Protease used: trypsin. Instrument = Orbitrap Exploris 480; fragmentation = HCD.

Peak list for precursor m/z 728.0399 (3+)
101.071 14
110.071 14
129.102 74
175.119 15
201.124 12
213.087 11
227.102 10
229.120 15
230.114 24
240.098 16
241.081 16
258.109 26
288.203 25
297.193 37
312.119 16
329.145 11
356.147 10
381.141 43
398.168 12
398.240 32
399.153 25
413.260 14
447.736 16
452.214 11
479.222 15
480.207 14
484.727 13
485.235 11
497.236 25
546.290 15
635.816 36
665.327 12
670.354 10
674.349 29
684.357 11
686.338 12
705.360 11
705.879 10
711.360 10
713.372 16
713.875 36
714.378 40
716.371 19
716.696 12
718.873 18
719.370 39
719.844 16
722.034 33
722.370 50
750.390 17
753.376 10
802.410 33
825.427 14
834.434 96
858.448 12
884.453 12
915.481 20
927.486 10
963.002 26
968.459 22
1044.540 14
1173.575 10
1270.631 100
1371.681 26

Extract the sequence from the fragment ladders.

A neutral mass of 2181.098 Da follows from the precursor at m/z 728.0399 with charge 3+.

Reading the y ions from the C-terminus, with water plus a proton (19.018) as the start:
y1 175.119: +156.101 = R
y2 288.203: +113.084 = L/I
y4 546.290: +258.087 = possibly E + E
y5 674.349: +128.059 = Q
y6 802.410: +128.061 = Q
y7 915.481: +113.071 = L/I
y8 1044.540: +129.059 = E
y9 1173.575: +129.035 = E
y10 1270.631: +97.056 = P
y11 1371.681: +101.050 = T
Interval from the last y ion to the full peptide (MH+): 810.42 = an unread stretch

b ions, from the N-terminus, starting at a proton (1.007):
b2 258.109: +257.102 = a gap (could be A + W, or E + Q, in either order)
b3 329.145: +71.036 = A

Across the two ladders, b 329.145 to the complement of y 1371.681: 482.29 = an unread stretch

The steps fix <gap 257.102>A<gap 482.29>TPEELQQ<gap 258.087>LR, where a mass stands for residues that they leave open. I and L are not distinguished.

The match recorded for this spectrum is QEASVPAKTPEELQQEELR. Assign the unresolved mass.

257.102: QE, 257.101 by calculation
482.29: SVPAK, 482.285 by calculation
258.087: EE, 258.085 by calculation
Calculated mass 2181.091 Da; observed 2181.098 Da.

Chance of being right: 0.99
Fragment assignments: 175.119 y1+, 288.203 y2+, 546.290 y4+, 674.349 y5+, 802.410 y6+, 915.481 y7+, 1044.540 y8+, 1173.575 y9+, 1270.631 y10+, 635.816 y10++, 1371.681 y11+, 686.338 y11++, 750.390 y12++, 834.434 y14++, 927.486 y16++, 963.002 y17++, 258.109 b2+, 329.145 b3+, 825.427 y14-H2O++, 240.098 b2-H2O+, 241.081 b2-NH3+, 312.119 b3-NH3+, 398.168 b4-H2O+, 399.153 b4-NH3+, 497.236 b5-H2O+, 665.327 b7-H2O+, 447.736 b9-H2O++, 101.071 a1+, 230.114 a2+, 722.034 precursor-H2O+++, 722.370 precursor-NH3+++, 227.102 int PE, 297.193 int PAK, 356.147 int PEE, 398.240 int PAKT